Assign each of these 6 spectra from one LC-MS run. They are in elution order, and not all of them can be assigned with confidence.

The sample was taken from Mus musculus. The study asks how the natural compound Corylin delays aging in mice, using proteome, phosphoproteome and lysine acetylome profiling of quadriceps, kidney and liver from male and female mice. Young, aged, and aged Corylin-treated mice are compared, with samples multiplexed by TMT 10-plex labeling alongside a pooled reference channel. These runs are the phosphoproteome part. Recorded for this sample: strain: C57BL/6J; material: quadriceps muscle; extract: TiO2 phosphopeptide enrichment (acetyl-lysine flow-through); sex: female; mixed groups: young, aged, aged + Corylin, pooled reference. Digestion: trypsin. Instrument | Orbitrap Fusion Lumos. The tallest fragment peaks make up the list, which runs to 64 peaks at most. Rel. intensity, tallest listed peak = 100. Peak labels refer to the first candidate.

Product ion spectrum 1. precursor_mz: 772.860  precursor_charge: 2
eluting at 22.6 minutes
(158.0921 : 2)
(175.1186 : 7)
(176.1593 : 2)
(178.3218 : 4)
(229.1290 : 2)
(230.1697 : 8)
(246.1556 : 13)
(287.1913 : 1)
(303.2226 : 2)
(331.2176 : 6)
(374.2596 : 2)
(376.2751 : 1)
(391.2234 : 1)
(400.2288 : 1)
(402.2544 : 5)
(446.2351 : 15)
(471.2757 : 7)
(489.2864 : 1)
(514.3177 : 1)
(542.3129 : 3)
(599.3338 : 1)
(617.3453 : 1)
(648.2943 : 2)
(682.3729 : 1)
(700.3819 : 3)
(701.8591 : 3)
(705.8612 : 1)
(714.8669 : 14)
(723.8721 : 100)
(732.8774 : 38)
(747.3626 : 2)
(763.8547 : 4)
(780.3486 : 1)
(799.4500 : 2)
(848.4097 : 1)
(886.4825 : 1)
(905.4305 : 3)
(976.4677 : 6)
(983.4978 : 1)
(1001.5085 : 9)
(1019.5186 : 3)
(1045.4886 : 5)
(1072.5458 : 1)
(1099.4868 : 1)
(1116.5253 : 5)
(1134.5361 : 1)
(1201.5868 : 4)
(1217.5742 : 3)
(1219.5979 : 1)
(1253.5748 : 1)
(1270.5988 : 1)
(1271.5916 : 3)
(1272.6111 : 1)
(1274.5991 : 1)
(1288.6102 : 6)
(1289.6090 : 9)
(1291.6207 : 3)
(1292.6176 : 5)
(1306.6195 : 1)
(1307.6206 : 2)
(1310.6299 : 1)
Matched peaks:
mz,ion
175.12,y1 +R
246.16,y2 +A
446.24,y4 +AE
648.29,y6 +SD
747.36,y7 +V
848.41,y8 +T
905.43,y9 +G
976.47,y10 +A
331.22,b1 +(+229.16)-T
402.25,b2 +A
1099.49,b9
158.09,y1-NH3
229.13,y2-NH3
1045.49,y11-H3PO4
1116.53,y12-H3PO4
471.28,b3-H3PO4
542.31,b4-H3PO4
599.33,b5-H3PO4
700.38,b6-H3PO4
780.35,b6-H2O
799.45,b7-H3PO4
886.48,b8-H3PO4
1001.51,b9-H3PO4
1072.55,b10-H3PO4
1201.59,b11-H3PO4
303.22,a1
374.26,a2
723.87,precursor-H3PO4^2
763.85,precursor-H2O^2
230.17,cleaved tag
Best candidate: (+229.16)-TAS(+79.97)AGTVSDAEAR, 0.99

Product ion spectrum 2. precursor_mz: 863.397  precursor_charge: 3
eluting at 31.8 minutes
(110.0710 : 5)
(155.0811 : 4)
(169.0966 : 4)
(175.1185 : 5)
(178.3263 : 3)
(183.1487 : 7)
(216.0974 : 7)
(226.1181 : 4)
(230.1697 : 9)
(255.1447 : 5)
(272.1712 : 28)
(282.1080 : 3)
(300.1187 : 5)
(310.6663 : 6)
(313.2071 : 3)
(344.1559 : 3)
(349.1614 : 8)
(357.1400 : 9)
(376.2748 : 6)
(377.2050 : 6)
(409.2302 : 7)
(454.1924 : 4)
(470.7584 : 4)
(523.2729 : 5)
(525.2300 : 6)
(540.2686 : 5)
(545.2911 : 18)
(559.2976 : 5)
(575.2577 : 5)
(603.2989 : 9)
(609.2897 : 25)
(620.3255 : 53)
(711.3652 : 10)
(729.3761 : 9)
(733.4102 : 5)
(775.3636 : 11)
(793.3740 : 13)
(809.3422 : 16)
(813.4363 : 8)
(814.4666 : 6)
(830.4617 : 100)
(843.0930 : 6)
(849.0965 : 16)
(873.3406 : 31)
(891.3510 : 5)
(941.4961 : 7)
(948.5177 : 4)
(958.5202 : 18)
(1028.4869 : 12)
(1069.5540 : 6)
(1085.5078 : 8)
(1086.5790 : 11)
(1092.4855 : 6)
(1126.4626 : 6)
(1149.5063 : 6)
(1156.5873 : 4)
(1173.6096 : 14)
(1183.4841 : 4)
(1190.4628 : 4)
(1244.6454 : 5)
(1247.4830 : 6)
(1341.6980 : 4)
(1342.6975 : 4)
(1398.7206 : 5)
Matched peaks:
mz,ion
175.12,y1 +R
272.17,y2 +P
409.23,y3 +H
523.27,y4 +N
620.33,y5 +P
310.67,y5^2
733.41,y6 +L
830.46,y7 +P
958.52,y8 +Q
1086.58,y9 +Q
1173.61,y10 +S
1244.65,y11 +A
1341.70,y12 +P
1398.72,y13 +G
377.21,b1 +(+229.16)-M(+15.99)
540.27,b2 +Y
891.35,b5 +S(+79.97)PS
1190.46,b8 +PSD
1247.48,b9 +G
255.14,y2-NH3
603.30,y5-NH3
813.44,y7-NH3
941.50,y8-NH3
1069.55,y9-NH3
1156.59,y10-NH3
609.29,b3-H3PO4
793.37,b5-H3PO4
873.34,b5-H2O
1092.49,b8-H3PO4
1126.46,b8-CH4SO
1149.51,b9-H3PO4
1183.48,b9-CH4SO
155.08,GP internal
169.10,PA internal
216.10,SQ internal
226.12,QP internal
282.11,PSD-H2O internal
300.12,PSD internal
344.16,SQQ internal
349.16,PNH internal
357.14,PSDG internal
454.19,PSDGP internal
525.23,PSDGPA internal
559.30,PLPNH internal
110.07,H immonium
230.17,cleaved tag
1342.70,y12 iso1
Best candidate: (+229.16)-M(+15.99)YS(+79.97)PSPSDGPASQQPLPNHPR, 0.98

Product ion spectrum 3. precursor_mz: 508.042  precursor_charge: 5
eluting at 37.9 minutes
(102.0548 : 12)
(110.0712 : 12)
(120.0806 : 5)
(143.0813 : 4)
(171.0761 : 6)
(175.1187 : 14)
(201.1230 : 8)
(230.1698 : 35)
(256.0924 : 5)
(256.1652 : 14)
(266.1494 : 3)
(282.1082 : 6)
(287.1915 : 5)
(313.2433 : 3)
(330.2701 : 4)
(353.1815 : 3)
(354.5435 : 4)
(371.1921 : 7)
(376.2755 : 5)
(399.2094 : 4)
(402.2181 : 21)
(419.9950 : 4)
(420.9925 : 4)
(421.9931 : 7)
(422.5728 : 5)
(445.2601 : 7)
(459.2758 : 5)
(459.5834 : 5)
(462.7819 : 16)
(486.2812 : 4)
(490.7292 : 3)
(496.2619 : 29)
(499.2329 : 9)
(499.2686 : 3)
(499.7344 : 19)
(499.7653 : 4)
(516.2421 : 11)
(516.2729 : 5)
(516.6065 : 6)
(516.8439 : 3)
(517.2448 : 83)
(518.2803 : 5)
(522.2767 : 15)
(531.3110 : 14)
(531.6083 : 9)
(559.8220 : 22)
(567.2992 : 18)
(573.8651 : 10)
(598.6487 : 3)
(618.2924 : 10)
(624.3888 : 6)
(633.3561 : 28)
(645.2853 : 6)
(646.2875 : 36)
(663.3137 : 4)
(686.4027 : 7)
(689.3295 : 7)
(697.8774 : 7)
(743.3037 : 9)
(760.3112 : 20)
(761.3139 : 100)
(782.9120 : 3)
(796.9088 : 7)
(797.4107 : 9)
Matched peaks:
mz,ion
175.12,y1 +R
399.21,y3 +SH
496.26,y4 +P
567.30,y5 +A
462.78,y6^2 +K(+229.16)
531.31,y7^2 +H
354.54,y7^3
559.82,y8^2 +G
633.36,y9^2 +F
422.57,y9^3
697.88,y10^2 +E
499.27,y11^3 +T
287.19,b1 +(+229.16)-G
402.22,b2 +D
517.24,b3 +D
646.29,b4 +E
761.31,b5 +D
782.91,y12-H3PO4^2
499.23,b3-H2O
743.30,b5-H2O
618.29,a4
102.05,E immonium
110.07,H immonium
120.08,F immonium
230.17,cleaved tag
Best candidate: (+229.16)-GDDEDIS(+79.97)TEFGHK(+229.16)APSHR, 0.65; alternatively (+229.16)-GDDEDIST(+79.97)EFGHK(+229.16)APSHR, 0.35
Positional isomers that this scan does not fully resolve.

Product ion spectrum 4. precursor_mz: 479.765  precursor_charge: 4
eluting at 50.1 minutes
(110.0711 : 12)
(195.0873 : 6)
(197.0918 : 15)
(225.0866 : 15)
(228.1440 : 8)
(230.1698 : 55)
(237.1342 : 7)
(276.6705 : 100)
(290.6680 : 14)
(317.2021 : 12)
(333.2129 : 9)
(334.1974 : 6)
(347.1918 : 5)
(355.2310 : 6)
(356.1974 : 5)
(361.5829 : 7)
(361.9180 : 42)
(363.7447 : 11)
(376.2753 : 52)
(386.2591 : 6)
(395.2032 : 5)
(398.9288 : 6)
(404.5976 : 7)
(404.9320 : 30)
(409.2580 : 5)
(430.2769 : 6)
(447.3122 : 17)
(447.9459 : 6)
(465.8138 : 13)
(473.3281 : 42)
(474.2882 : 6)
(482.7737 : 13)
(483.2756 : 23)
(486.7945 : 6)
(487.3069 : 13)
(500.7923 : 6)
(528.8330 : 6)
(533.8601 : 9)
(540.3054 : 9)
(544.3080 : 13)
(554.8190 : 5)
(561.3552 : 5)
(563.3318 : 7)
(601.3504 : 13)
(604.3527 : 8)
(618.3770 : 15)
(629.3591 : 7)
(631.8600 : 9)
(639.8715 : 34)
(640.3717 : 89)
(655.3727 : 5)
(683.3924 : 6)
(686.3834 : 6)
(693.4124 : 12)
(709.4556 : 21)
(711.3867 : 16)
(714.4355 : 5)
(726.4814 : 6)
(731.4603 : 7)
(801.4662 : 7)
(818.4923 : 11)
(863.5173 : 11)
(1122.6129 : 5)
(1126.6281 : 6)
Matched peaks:
mz,ion
376.28,y1 +K(+229.16)
447.31,y2 +A
561.36,y3 +N
618.38,y4 +G
731.46,y5 +L
818.49,y6 +S
563.33,y9^2 +LGH
317.20,b1 +(+229.16)-S
601.35,y4-NH3
714.44,y5-NH3
801.47,y6-NH3
554.82,y9-NH3^2
483.28,b3-H3PO4
693.41,b5-H3PO4
863.52,b7-H3PO4
500.79,b8-H3PO4^2
544.31,b9-H3PO4^2
629.36,b11-H3PO4^2
686.38,b12-H3PO4^2
386.26,a2
395.20,LGHS internal
110.07,H immonium
230.17,cleaved tag
Best candidate: (+229.16)-SPS(+79.97)PLLGHSLGNAK(+229.16), 0.95

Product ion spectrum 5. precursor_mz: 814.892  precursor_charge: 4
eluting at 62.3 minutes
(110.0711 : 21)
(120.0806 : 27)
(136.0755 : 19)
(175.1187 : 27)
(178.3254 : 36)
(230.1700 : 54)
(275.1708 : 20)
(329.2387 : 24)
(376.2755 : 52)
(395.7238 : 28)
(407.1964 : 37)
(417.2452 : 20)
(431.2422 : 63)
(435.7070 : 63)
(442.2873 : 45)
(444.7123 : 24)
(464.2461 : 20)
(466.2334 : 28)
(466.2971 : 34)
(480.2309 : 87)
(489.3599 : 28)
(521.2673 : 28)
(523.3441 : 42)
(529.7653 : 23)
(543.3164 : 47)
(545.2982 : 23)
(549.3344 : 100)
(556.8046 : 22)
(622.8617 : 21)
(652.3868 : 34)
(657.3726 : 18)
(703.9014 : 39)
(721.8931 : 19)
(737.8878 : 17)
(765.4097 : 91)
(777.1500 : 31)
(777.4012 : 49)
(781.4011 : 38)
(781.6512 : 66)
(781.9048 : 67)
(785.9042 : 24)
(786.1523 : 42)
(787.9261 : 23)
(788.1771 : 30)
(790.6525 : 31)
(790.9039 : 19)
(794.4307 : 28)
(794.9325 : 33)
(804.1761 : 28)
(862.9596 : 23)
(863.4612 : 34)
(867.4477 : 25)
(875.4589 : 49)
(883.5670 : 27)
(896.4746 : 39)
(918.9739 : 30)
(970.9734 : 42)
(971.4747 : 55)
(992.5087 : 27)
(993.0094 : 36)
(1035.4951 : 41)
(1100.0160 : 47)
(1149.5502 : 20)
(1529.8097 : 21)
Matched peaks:
mz,ion
175.12,y1 +R
883.57,y5
442.29,y5^2
543.32,y7^2 +SD
657.37,y9^2 +LD
721.89,y10^2 +E
1529.81,y11 +S
765.41,y11^2
896.47,y13^2 +YV
970.97,y14^2 +C(+45.99)
1035.50,y15^2 +E
1100.02,y16^2 +E
1149.55,y17^2 +V
329.24,b1 +(+229.16)-V
466.30,b2 +H
444.71,b6^2
480.23,b7^2 +A
529.77,b8^2 +V
549.33,b3-H3PO4
275.17,b3-H3PO4^2
407.20,b5-H2O^2
395.72,b6-H3PO4^2
435.71,b6-H2O^2
431.24,b7-H3PO4^2
545.30,b9-H3PO4^2
110.07,H immonium
136.08,Y immonium
230.17,cleaved tag
971.47,y14^2 iso1
Best candidate: (+229.16)-VHT(+79.97)PSGAVEEC(+45.99)YVSELDSDK(+229.16)HTIR, 0.98

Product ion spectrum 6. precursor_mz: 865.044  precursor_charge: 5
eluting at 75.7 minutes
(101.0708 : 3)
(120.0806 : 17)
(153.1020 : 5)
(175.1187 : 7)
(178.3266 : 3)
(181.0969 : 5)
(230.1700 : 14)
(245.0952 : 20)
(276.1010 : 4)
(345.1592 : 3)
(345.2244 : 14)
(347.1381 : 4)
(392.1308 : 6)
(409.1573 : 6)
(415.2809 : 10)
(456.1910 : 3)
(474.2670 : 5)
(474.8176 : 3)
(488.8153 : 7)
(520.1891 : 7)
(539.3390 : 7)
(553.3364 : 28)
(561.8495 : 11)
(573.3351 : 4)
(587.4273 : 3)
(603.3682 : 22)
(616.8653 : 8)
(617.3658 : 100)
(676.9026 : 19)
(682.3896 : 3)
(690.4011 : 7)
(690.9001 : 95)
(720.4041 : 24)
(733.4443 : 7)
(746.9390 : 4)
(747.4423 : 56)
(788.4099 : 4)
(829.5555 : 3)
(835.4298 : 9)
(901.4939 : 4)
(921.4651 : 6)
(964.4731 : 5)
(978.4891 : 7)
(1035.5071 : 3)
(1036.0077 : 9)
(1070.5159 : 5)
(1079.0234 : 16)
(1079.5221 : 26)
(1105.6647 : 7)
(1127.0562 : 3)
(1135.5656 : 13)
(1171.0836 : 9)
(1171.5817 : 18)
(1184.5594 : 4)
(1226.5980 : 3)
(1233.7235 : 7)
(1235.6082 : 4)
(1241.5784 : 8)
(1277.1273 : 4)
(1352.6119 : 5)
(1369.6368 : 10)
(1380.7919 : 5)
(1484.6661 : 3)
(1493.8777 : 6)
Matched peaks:
mz,ion
175.12,y1 +R
345.22,y3 +GL
474.27,y4 +E
573.34,y5 +V
720.40,y6 +F
835.43,y7 +D
964.47,y8 +E
1184.56,y10 +GY
1241.58,y11 +G
1369.64,y12 +Q
1484.67,y13 +D
921.47,y14^2 +K(+229.16)
978.49,y15^2 +N
1035.51,y16^2 +N
1079.02,y17^2 +S
1135.57,y18^2 +I
1171.08,y19^2 +A
587.43,b1 +(+229.16)-K(+229.16)
829.56,b3 +IE
415.28,b3^2
488.82,b4^2 +F
1105.66,b5 +E
553.34,b5^2
1233.72,b6 +Q
617.37,b6^2
1380.79,b7 +F
690.90,b7^2
1493.88,b8 +L
747.44,b8^2
1352.61,y12-NH3
1070.52,y17-NH3^2
1127.06,y18-NH3^2
1226.60,y20-NH3^2
682.39,b7-NH3^2
101.07,Q immonium
120.08,F immonium
230.17,cleaved tag
1079.52,y17^2 iso1
1171.58,y19^2 iso1
Best candidate: (+229.16)-K(+229.16)IEFEQFLPMMQAISNNK(+229.16)DQGGYEDFVEGLR, 0.90